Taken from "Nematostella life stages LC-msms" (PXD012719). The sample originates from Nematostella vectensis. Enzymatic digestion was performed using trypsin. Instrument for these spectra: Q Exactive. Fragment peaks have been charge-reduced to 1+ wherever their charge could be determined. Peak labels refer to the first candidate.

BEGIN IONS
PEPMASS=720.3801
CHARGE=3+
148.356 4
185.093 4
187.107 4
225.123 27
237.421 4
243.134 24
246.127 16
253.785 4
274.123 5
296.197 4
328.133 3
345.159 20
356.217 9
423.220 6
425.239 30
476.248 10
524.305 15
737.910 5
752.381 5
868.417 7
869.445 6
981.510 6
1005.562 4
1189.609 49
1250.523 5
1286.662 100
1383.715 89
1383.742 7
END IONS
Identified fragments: 423.220 y3 +FEK, 1189.609 y11, 1286.662 y12 +P, 1383.715 y13 +P, 243.134 b2 +[Acetyl]-SL, 356.217 b3 +L, 225.123 b2-H2O, 425.239 b4-H2O, 524.305 b5-H2O, 185.093 int. SP, 187.107 int. SV
Candidates, best first: {"[Acetyl]-SLLSVFSPPPGPDTVTVFEK": "probable"}
Intensity explained: 76%; Protein match: Aladin seven-bladed propeller domain-containing protein (NEMVEDRAFT_v1g183365, A7RYA9); Observed mass: 2158.118 Da; Order not shown by the fragments: S1-L2, S4-S7, P10-V17, F18-K20